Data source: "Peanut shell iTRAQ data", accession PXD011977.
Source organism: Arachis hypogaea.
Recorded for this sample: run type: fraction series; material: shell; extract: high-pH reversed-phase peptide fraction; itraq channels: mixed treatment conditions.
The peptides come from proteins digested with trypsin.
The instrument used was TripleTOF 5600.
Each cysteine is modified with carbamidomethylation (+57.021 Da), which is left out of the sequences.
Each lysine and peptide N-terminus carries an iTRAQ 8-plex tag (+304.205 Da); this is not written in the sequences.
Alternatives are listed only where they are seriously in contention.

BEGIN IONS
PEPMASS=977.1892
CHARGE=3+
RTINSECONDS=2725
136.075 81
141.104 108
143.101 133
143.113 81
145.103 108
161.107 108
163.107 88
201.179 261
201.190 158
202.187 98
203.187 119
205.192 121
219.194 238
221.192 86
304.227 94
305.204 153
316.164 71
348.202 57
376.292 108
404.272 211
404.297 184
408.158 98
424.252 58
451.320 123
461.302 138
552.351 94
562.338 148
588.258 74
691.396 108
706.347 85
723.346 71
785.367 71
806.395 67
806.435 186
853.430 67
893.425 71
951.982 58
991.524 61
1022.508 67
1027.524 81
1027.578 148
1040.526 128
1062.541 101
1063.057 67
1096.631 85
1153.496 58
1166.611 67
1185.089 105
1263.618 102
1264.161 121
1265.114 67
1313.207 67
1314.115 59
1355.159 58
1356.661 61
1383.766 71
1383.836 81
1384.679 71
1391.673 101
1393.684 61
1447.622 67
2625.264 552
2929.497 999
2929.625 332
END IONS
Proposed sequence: VGTEDSFFEMVSLRPGGTYTK [90%]
Mods: only the fixed ones
Precursor error: +10.4 ppm
Intensity explained: 18%
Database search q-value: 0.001
Observed mass: 2928.546 Da
Order taken from the database: T3-E4, S6-F7, F8-V11, S12-R14, P15-T20
What each peak is:
136.075 → Y immonium
376.292 → a1
451.320 → y1
461.302 → b2
691.396 → b4
806.435 → b5
951.982 → b14^2
1022.508 → b7-18
1027.578 → y7
1040.526 → b7
1062.541 → y16^2
1263.618 → y20^2
1383.766 → y10